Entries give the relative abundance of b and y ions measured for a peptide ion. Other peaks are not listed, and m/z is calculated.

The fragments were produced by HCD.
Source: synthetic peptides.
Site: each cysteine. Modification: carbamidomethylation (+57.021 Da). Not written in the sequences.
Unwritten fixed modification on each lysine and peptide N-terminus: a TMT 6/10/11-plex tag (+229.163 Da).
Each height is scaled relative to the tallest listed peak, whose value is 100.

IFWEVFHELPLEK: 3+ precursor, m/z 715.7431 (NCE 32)
343.254[2] (b1); 358.231[5] (y4++); 376.276[7] (y1)
414.773[2] (y5++); 490.323[2] (b2); 505.318[8] (y2)
547.824[6] (y7++); 594.824[33] (b7++); 618.402[6] (y3)
621.358[1] (y8++); 659.345[84] (b8++); 676.402[2] (b3)
715.455[100] (y4); 715.887[31] (b9++); 764.414[1] (b10++)
805.445[13] (b4); 828.539[20] (y5); 885.477[1] (b12++)
901.988[1] (y12++); 904.513[19] (b5); 957.582[12] (y6)
1051.581[28] (b6); 1094.641[3] (y7); 1317.683[2] (b8)
1430.767[1] (b9)

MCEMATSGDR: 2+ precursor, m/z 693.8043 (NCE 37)
175.119[100] (y1); 290.146[3] (y2); 347.167[6] (y3)
361.211[29] (b1); 434.199[9] (y4); 521.241[18] (b2)
535.247[9] (y5); 606.284[16] (y6); 650.284[69] (b3)
737.325[40] (y7); 781.324[61] (b4); 852.362[63] (b5)
866.367[21] (y8); 953.409[36] (b6); 1026.398[58] (y9)
1040.441[15] (b7); 1097.463[8] (b8); 1212.490[71] (b9)

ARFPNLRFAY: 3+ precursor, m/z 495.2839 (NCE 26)
182.081[100] (y1); 229.158[52] (b2++); 253.118[24] (y2)
302.692[36] (b3++); 408.240[15] (b5++); 440.737[27] (y7++)
464.782[15] (b6++); 542.833[21] (b7++); 669.372[33] (y5)
783.415[30] (y6); 880.468[64] (y7); 1027.536[24] (y8)

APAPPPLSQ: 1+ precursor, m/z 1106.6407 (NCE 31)
234.108[2] (y2); 301.207[13] (b1); 398.260[5] (b2)
444.245[7] (y4); 469.297[40] (b3); 541.298[35] (y5)
566.350[8] (b4); 638.351[100] (y6); 709.388[2] (y7)
806.441[6] (y8); 873.540[4] (b7); 960.572[4] (b8)

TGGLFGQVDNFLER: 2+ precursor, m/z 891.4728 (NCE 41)
175.119[100] (y1); 304.162[11] (y2); 331.218[24] (b1)
388.239[17] (b2); 417.246[16] (y3); 445.261[48] (b3)
558.345[69] (b4); 564.314[13] (y4); 678.357[99] (y5)
705.413[44] (b5); 762.435[27] (b6); 793.384[10] (y6)
890.493[47] (b7); 892.452[6] (y7); 989.562[8] (b8)
1020.511[3] (y8); 1077.532[11] (y9); 1104.589[20] (b9)
1218.632[12] (b10); 1224.601[11] (y10); 1337.685[5] (y11)
1365.700[2] (b11); 1394.706[2] (y12); 1451.728[11] (y13)
1607.827[6] (b13)

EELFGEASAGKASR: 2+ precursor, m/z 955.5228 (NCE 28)
175.119[36] (y1); 262.151[12] (y2); 333.188[15] (y3)
359.213[63] (b1); 488.255[100] (b2); 488.790[10] (y8++)
581.823[7] (y10++); 601.339[92] (b3); 690.446[6] (y4)
711.899[28] (y12++); 747.467[17] (y5); 748.408[76] (b4)
776.420[51] (y13++); 818.505[19] (y6); 824.951[5] (b12++)
868.467[15] (b13++); 905.537[37] (y7); 934.472[97] (b6)
976.574[76] (y8); 1005.509[18] (b7); 1092.541[8] (b8)
1105.616[10] (y9); 1162.638[50] (y10); 1422.790[22] (y12)
1551.833[12] (y13)

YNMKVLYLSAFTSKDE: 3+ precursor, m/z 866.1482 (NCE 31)
393.234[11] (b1); 498.291[14] (b4++); 547.825[46] (b5++)
604.367[74] (b6++); 620.345[10] (y3); 685.899[85] (b7++)
707.377[25] (y4); 742.441[100] (b8++); 785.957[54] (b9++)
808.425[41] (y5); 821.476[47] (b10++); 895.010[29] (b11++)
945.534[19] (b12++); 955.493[30] (y6); 1026.531[16] (y7)
1102.605[6] (y15++); 1113.562[41] (y8); 1226.647[14] (y9)
1389.710[10] (y10)

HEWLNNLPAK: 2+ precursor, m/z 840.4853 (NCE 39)
367.229[55] (b1); 376.276[43] (y1); 447.313[7] (y2)
496.272[61] (b2); 544.366[100] (y3); 657.450[14] (y4)
682.351[26] (b3); 771.493[4] (y5); 795.435[13] (b4)
885.536[13] (y6); 909.478[14] (b5); 998.620[6] (y7)
1023.521[26] (b6); 1136.605[12] (b7); 1184.699[6] (y8)

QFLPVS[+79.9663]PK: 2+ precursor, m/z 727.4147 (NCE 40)
358.229[81] (b1); 376.276[41] (y1); 473.328[90] (y2)
505.297[100] (b2); 618.381[80] (b3); 715.434[4] (b4)
814.502[5] (b5)

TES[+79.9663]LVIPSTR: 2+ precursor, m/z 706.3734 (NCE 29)
175.119[23] (y1); 276.167[5] (y2); 331.218[12] (b1)
363.199[4] (y3); 460.260[100] (b2); 573.336[33] (y5)
627.259[2] (b3); 672.404[11] (y6); 740.343[2] (b4)
785.488[20] (y7); 839.411[17] (b5); 952.495[23] (b6)

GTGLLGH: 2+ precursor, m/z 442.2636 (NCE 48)
156.077[100] (y1); 213.098[28] (y2); 287.192[11] (b1)
326.182[1] (y3); 388.239[25] (b2); 445.261[86] (b3)
558.345[25] (b4); 671.429[2] (b5)

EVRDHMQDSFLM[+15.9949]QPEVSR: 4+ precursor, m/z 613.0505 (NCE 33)
175.119[4] (y1); 262.151[5] (y2); 294.161[20] (y5++)
361.219[10] (y3); 365.208[2] (b4++); 431.708[3] (y7++)
443.214[6] (b9+++); 488.250[1] (y8++); 490.262[9] (y4)
492.236[2] (b10+++); 499.258[2] (b6++); 529.931[1] (b11+++)
563.287[12] (b7++); 578.943[2] (b12+++); 587.315[100] (y5)
620.801[19] (b8++); 664.317[37] (b9++); 715.373[24] (y6)
737.851[87] (b10++); 794.393[63] (b11++); 862.409[8] (y7)
867.911[16] (b12++); 931.940[5] (b13++); 975.493[1] (y8)

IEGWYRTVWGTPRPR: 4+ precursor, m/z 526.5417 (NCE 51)
175.119[87] (y1); 263.166[21] (y4++); 272.172[100] (y2)
342.201[4] (y6++); 343.254[77] (b1); 435.241[16] (y7++)
472.297[90] (b2); 484.775[6] (y8++); 517.785[38] (b6++)
525.326[14] (y4); 529.318[84] (b3); 535.299[9] (y9++)
568.309[19] (b7++); 617.843[6] (b8++); 683.395[11] (y6)
715.398[31] (b4); 869.474[9] (y7); 878.461[11] (b5)
1034.562[4] (b6)

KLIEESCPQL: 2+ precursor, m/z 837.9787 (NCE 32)
260.160[8] (y2); 357.213[70] (y3); 517.244[5] (y4)
536.344[13] (b5++); 579.860[13] (b6++); 587.428[9] (b1)
659.876[60] (b7++); 708.402[27] (b8++); 772.431[100] (b9++)
813.596[10] (b3); 942.639[11] (b4); 1071.681[10] (b5)
1158.714[14] (b6); 1318.744[31] (b7)